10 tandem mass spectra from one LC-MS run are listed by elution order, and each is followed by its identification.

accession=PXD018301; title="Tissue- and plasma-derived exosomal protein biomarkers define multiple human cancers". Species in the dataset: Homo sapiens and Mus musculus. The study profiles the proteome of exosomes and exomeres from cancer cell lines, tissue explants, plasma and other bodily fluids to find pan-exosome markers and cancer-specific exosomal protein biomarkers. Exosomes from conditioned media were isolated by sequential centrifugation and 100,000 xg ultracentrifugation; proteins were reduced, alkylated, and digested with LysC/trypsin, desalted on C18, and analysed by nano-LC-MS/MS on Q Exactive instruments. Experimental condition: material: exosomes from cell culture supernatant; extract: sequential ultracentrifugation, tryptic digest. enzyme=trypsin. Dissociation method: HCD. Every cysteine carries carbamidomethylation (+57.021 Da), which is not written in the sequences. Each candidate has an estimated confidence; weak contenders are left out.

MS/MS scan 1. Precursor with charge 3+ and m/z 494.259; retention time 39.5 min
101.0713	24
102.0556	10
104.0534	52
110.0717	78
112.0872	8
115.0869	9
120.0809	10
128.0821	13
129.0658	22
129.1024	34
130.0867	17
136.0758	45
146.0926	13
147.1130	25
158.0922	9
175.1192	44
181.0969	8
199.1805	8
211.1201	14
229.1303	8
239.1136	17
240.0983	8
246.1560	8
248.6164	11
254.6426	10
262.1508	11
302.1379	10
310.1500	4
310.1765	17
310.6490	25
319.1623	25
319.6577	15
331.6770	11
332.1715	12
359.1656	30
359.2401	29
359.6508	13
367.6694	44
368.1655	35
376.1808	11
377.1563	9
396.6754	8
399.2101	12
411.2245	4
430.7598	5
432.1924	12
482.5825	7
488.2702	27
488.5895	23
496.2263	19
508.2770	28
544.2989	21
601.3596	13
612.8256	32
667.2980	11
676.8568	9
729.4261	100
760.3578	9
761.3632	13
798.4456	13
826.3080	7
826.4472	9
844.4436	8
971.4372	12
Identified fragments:
* 175.1192 = y1 +R
* 246.1560 = y2 +A
* 359.2401 = y3 +L
* 729.4261 = y7
* 544.2989 = y10^2+ +SRD
* 612.8256 = y11^2+ +H
* 676.8568 = y12^2+ +Q
* 319.1623 = b5^2+
* 158.0922 = y1-NH3
* 826.4472 = y8-H2O
* 239.1136 = b2-H2O
* 240.0983 = b2-NH3
* 377.1563 = b3-NH3
* 310.6490 = b5-NH3^2+
* 367.6694 = b6-H2O^2+
* 368.1655 = b6-NH3^2+
* 396.6754 = b7-NH3^2+
* 432.1924 = b8-NH3^2+
* 101.0713 = a1
* 229.1303 = a2
* 129.0658 = internal GA
* 359.1656 = internal SRD
* 496.2263 = internal HSRD
* 102.0556 = imm(E)
* 110.0717 = imm(H)
* 112.0872 = imm(R-NH3)
Proposed sequence: QQHSRDGALELAR
Conf.: 99%
Mods: none
Calculated mass: 1479.7542 Da
Organism: Bos taurus

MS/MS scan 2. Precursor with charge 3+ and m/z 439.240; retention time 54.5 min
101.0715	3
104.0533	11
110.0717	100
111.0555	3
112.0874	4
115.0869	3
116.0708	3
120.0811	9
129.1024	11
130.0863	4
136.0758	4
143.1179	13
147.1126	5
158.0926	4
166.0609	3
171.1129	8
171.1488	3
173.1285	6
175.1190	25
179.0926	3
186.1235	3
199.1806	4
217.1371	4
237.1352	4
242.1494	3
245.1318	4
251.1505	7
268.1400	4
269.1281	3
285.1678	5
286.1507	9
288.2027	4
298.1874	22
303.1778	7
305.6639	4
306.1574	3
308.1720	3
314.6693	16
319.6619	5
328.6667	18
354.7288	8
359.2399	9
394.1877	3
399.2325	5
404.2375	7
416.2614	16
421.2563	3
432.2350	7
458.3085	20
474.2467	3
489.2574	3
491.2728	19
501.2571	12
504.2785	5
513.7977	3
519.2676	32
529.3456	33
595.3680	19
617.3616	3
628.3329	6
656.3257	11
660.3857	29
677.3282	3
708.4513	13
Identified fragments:
* 175.1190 = y1 +R
* 303.1778 = y2 +Q
* 416.2614 = y3 +I
* 529.3456 = y4 +L
* 660.3857 = y5 +M
* 285.1678 = b3 +RAG
* 432.2350 = b4 +F
* 519.2676 = b5 +S
* 656.3257 = b6 +H
* 328.6667 = b6^2+
* 394.1877 = b7^2+ +M
* 158.0926 = y1-NH3
* 286.1507 = y2-NH3
* 268.1400 = b3-NH3
* 501.2571 = b5-H2O
* 319.6619 = b6-H2O^2+
* 404.2375 = a4
* 491.2728 = a5
* 628.3329 = a6
* 217.1371 = internal ML-CO
* 242.1494 = internal IQ
* 245.1318 = internal ML
* 101.0715 = imm(Q)
* 104.0533 = imm(M)
* 110.0717 = imm(H)
* 112.0874 = imm(R-NH3)
* 120.0811 = imm(F)
Proposed sequence: RAGFSHMLIQR
Conf.: 99%
Mods: none
Calculated mass: 1314.6979 Da
Organism: Mus musculus

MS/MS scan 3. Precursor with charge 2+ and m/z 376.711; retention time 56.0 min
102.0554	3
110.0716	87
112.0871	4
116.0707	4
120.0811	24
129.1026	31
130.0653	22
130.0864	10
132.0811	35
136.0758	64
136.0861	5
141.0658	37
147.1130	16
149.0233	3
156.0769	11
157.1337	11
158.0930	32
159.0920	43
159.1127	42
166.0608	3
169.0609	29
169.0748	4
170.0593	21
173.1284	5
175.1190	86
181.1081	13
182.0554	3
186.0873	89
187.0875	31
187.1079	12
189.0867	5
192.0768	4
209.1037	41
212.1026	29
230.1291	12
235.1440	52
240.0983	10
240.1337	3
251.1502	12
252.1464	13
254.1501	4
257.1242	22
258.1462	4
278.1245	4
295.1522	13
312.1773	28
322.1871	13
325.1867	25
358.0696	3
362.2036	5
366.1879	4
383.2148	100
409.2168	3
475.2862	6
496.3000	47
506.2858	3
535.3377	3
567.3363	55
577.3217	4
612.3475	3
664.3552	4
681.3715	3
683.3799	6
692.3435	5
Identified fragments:
* 175.1190 = y1 +R
* 496.3000 = y4 +HAL
* 567.3363 = y5 +A
* 186.0873 = b2 +AN
* 257.1242 = b3 +A
* 664.3552 = y6-NH3
* 169.0609 = b2-NH3
* 240.0983 = b3-NH3
* 158.0930 = a2
* 322.1871 = internal HAL
* 110.0716 = imm(H)
* 112.0871 = imm(R-NH3)
Proposed sequence: ANAHALR
Conf.: 90%
Mods: none
Calculated mass: 751.4089 Da
Organism: Mus musculus

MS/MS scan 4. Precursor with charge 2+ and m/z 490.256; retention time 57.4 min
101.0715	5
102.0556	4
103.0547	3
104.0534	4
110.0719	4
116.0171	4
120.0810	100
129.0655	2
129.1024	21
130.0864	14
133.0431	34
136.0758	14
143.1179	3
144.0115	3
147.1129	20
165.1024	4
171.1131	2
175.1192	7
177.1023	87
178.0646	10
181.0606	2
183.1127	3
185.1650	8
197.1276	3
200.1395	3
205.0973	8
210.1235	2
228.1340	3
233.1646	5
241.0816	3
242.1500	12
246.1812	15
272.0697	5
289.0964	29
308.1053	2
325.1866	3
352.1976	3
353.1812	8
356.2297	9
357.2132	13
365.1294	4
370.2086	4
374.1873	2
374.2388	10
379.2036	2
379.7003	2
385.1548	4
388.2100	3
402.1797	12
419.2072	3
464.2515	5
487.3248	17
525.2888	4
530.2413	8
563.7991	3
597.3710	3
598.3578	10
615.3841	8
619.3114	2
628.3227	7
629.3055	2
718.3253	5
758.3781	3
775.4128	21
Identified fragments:
* 147.1129 = y1 +K
* 246.1812 = y2 +V
* 374.2388 = y3 +Q
* 487.3248 = y4 +I
* 615.3841 = y5 +Q
* 775.4128 = y6 +C
* 388.2100 = y6^2+
* 205.0973 = b2 +GF
* 365.1294 = b3 +C
* 129.1024 = y1-H2O
* 130.0864 = y1-NH3
* 356.2297 = y3-H2O
* 357.2132 = y3-NH3
* 598.3578 = y5-NH3
* 379.7003 = y6-NH3^2+
* 177.1023 = a2
* 200.1395 = internal QV-CO
* 228.1340 = internal QV
* 242.1500 = internal QI
* 289.0964 = internal CQ
* 308.1053 = internal FC
* 370.2086 = internal QIQ
* 402.1797 = internal CQI
* 530.2413 = internal CQIQ
* 101.0715 = imm(Q)
* 120.0810 = imm(F)
* 133.0431 = imm(C(cam))
Proposed sequence: GFCQIQVK
Conf.: 99%
Mods: only the fixed ones
Calculated mass: 978.4957 Da

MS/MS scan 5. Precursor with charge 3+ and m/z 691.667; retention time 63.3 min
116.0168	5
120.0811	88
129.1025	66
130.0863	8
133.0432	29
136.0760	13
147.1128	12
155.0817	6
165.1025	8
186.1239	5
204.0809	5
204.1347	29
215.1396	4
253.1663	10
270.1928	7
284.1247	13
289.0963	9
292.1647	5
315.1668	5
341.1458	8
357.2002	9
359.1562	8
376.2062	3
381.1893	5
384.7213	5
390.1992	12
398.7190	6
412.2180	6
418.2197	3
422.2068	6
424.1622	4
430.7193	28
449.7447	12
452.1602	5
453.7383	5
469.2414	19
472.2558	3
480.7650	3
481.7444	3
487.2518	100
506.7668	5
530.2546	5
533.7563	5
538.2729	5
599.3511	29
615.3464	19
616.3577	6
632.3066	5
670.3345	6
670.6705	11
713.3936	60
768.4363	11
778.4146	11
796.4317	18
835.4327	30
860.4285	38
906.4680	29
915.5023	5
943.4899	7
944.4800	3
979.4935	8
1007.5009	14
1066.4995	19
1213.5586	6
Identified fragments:
* 147.1128 = y1 +K
* 204.1347 = y2 +G
* 390.1992 = y4 +GE
* 487.2518 = y5 +P
* 615.3464 = y6 +K
* 778.4146 = y7 +Y
* 835.4327 = y8 +G
* 418.2197 = y8^2+
* 906.4680 = y9 +A
* 453.7383 = y9^2+
* 1066.4995 = y10 +C
* 533.7563 = y10^2+
* 1213.5586 = y11 +F
* 270.1928 = b2 +IR
* 599.3511 = b5 +ITD
* 713.3936 = b6 +N
* 357.2002 = b6^2+
* 860.4285 = b7 +M(ox)
* 430.7193 = b7^2+
* 1007.5009 = b8 +F
* 129.1025 = y1-H2O
* 130.0863 = y1-NH3
* 186.1239 = y2-H2O
* 315.1668 = y3-H2O
* 469.2414 = y5-H2O
* 253.1663 = b2-NH3
* 796.4317 = b7-CH4SO
* 422.2068 = b7-NH3^2+
* 670.3345 = precursor-CH4SO^3+
* 155.0817 = internal PG
* 215.1396 = internal IT
* 284.1247 = internal PGE
* 289.0963 = internal CAG
* 292.1647 = internal YK
* 341.1458 = internal PGEG
* 412.2180 = internal KPGE
* 452.1602 = internal CAGY
* 120.0811 = imm(F)
* 133.0432 = imm(C(cam))
* 136.0760 = imm(Y)
* 670.6705 = precursor-CH4SO^3+ isotope
Proposed sequence: IRITDNM(ox)FCAGYKPGEGK
Conf.: 99%
Mods: oxidation on M7
Calculated mass: 2071.9819 Da
Organism: Bos taurus

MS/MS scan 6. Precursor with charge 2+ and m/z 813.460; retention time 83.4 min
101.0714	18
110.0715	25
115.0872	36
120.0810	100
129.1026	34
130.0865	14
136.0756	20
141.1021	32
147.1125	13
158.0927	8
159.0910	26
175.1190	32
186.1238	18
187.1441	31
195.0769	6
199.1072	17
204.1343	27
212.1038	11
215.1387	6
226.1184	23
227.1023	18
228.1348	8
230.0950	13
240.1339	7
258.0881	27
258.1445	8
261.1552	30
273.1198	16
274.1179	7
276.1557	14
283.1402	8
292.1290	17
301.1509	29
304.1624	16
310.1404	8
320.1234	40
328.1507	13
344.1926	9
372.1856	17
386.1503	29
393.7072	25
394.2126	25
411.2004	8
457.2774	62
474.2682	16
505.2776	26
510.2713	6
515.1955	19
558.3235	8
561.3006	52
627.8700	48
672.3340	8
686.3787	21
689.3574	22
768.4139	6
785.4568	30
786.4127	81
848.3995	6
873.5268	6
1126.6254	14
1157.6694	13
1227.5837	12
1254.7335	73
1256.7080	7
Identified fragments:
* 147.1125 = y1 +K
* 204.1343 = y2 +G
* 505.2776 = y5 +PGF
* 873.5268 = y8 +IRV
* 1157.6694 = y11 +GVQ
* 1254.7335 = y12 +P
* 627.8700 = y12^2+
* 301.1509 = b3 +VSN
* 372.1856 = b4 +A
* 129.1026 = y1-H2O
* 130.0865 = y1-NH3
* 186.1238 = y2-H2O
* 283.1402 = b3-H2O
* 344.1926 = a4
* 226.1184 = internal APG
* 273.1198 = internal SNA
* 101.0714 = imm(Q)
* 120.0810 = imm(F)
Proposed sequence: VSNAPGVQIRVPGFGK
Conf.: 90%
Mods: none
Calculated mass: 1624.9049 Da

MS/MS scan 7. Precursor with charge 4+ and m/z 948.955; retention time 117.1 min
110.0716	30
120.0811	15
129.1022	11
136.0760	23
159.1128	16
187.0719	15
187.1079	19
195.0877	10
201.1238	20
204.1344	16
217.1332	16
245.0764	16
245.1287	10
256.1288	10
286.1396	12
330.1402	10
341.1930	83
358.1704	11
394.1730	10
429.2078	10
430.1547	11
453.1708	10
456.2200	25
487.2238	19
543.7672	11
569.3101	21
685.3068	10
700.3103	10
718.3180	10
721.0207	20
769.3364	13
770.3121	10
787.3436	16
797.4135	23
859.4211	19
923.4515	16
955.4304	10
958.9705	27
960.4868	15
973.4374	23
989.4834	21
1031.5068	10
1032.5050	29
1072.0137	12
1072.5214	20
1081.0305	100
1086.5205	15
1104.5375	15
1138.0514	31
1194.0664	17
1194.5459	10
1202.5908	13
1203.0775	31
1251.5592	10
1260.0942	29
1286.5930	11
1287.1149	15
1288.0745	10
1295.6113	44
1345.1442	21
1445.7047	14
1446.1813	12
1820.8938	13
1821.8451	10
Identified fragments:
* 204.1344 = y2 +GK
* 341.1930 = y3 +H
* 456.2200 = y4 +D
* 569.3101 = y5 +L
* 989.4834 = y8 +CFI
* 859.4211 = y15^2+
* 923.4515 = y16^2+ +Q
* 958.9705 = y17^2+ +A
* 1032.5050 = y18^2+ +F
* 1081.0305 = y19^2+ +P
* 721.0207 = y19^3+
* 1138.0514 = y20^2+ +N
* 1260.0942 = y22^2+ +DE
* 1295.6113 = y23^2+ +A
* 187.1079 = b2 +VS
* 358.1704 = b4 +NG
* 429.2078 = b5 +A
* 718.3180 = b8 +GTM
* 1104.5375 = b12
* 1345.1442 = b27^2+
* 129.1022 = y1-H2O
* 1072.0137 = y19-H2O^2+
* 1072.5214 = y19-NH3^2+
* 1194.0664 = y21-NH3^2+
* 1251.5592 = y22-NH3^2+
* 1286.5930 = y23-H2O^2+
* 700.3103 = b8-H2O
* 787.3436 = b9-H2O
* 973.4374 = b11-H2O
* 1086.5205 = b12-H2O
* 159.1128 = a2
* 187.0719 = internal AD
* 195.0877 = internal HG
* 201.1238 = internal SL
* 217.1332 = internal PF-CO
* 245.0764 = internal DE
* 245.1287 = internal PF
* 286.1396 = internal VAD
* 330.1402 = internal SNGA
* 430.1547 = internal ADEN
* 110.0716 = imm(H)
* 120.0811 = imm(F)
Proposed sequence: VSNGAGTMSVSLVADENPFAQGALRSEDCFILDHGK
Conf.: 99%
Mods: only the fixed ones
Calculated mass: 3791.7883 Da
Organism: Bos taurus

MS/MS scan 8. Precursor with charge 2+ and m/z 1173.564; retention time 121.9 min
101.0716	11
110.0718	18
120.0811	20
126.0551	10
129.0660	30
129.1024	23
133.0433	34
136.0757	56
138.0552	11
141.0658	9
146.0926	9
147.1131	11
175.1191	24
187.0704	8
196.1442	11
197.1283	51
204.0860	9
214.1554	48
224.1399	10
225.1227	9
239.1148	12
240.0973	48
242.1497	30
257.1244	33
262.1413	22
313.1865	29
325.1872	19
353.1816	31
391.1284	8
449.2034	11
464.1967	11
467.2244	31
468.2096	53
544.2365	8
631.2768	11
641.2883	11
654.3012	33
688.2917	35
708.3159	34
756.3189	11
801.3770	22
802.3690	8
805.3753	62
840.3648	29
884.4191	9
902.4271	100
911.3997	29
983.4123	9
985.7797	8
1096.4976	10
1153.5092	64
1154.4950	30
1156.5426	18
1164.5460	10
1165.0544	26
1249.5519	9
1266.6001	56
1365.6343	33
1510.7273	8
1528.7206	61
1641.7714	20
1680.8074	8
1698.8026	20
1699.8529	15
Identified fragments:
* 175.1191 = y1 +R
* 840.3648 = y7
* 911.3997 = y8 +A
* 1153.5092 = y10 +NQ
* 1266.6001 = y11 +I
* 1365.6343 = y12 +V
* 1528.7206 = y13 +Y
* 1698.8026 = y15 +GI
* 257.1244 = b2 +QQ
* 1249.5519 = y11-NH3
* 1510.7273 = y13-H2O
* 1680.8074 = y15-H2O
* 239.1148 = b2-H2O
* 240.0973 = b2-NH3
* 353.1816 = b3-NH3
* 467.2244 = b4-H2O
* 468.2096 = b4-NH3
* 631.2768 = b5-NH3
* 688.2917 = b6-NH3
* 801.3770 = b7-NH3
* 101.0716 = a1
* 1164.5460 = precursor-H2O^2+
* 1165.0544 = precursor-NH3^2+
* 129.0660 = internal AG
* 214.1554 = internal QL-CO
* 242.1497 = internal QL
* 449.2034 = internal LDYG
* 120.0811 = imm(F)
* 136.0757 = imm(Y)
Proposed sequence: QQLDYGIYVINQAGDTMFNR
Conf.: 90%
Mods: none
Calculated mass: 2345.1110 Da
Organism: Mus musculus

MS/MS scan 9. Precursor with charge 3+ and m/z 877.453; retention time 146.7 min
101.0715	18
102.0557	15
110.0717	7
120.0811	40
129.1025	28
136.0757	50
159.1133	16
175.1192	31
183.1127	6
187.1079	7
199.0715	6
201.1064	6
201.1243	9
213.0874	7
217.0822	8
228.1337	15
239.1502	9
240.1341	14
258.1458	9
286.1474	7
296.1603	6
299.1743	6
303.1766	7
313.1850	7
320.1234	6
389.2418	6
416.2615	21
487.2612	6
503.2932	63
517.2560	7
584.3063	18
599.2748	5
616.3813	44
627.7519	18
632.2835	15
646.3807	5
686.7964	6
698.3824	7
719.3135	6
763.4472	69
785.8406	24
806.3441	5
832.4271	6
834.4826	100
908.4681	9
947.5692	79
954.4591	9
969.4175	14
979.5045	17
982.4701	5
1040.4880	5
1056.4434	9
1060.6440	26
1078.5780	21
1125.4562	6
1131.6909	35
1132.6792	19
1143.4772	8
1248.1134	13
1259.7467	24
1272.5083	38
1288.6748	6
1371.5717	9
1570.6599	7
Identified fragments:
* 175.1192 = y1 +R
* 303.1766 = y2 +Q
* 416.2615 = y3 +L
* 503.2932 = y4 +S
* 616.3813 = y5 +L
* 763.4472 = y6 +F
* 834.4826 = y7 +A
* 947.5692 = y8 +L
* 1060.6440 = y9 +I
* 1131.6909 = y10 +A
* 1259.7467 = y11 +Q
* 1056.4434 = b10
* 1143.4772 = b11 +S
* 1272.5083 = b12 +E
* 1371.5717 = b13 +V
* 1570.6599 = b15 +QA
* 785.8406 = b15^2+
* 286.1474 = y2-NH3
* 1125.4562 = b11-H2O
* 627.7519 = b12-H2O^2+
* 183.1127 = internal LS-H2O
* 199.0715 = internal SE-H2O
* 201.1243 = internal LS
* 217.0822 = internal SE
* 228.1337 = internal VQ
* 313.1850 = internal QAI
* 101.0715 = imm(Q)
* 102.0557 = imm(E)
* 120.0811 = imm(F)
* 136.0757 = imm(Y)
Proposed sequence: GRTM(ox)ADSSYASEVQAILAFLSLQR
Conf.: 90%
Mods: oxidation on M4
Calculated mass: 2629.3170 Da
Organism: Mus musculus

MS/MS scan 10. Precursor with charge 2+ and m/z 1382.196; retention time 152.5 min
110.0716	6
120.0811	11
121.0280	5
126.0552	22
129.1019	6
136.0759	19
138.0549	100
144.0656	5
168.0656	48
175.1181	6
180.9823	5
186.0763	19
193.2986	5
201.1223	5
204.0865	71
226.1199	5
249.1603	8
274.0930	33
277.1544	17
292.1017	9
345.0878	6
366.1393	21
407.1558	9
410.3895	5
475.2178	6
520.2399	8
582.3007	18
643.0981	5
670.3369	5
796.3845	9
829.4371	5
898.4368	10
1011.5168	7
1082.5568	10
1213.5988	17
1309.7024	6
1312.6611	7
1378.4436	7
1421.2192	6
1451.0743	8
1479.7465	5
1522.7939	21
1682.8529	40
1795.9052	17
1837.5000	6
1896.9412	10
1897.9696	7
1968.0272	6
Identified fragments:
* 175.1181 = y1 +R
* 582.3007 = y4 +PFY
* 898.4368 = y8
* 1011.5168 = y9 +L
* 1082.5568 = y10 +A
* 1213.5988 = y11 +M
* 1312.6611 = y12 +V
* 1522.7939 = y14 +PI
* 1682.8529 = y15 +C
* 1795.9052 = y16 +I
* 1896.9412 = y17 +T
* 1968.0272 = y18 +A
* 277.1544 = b2 +YL
* 796.3845 = b6
* 249.1603 = a2
* 407.1558 = internal YDQ
* 520.2399 = internal LYDQ
* 120.0811 = imm(F)
* 136.0759 = imm(Y)
Proposed sequence: YLYDQLATICPIVMALSAASPFYR
Conf.: 99%
Mods: only the fixed ones
Calculated mass: 2762.3812 Da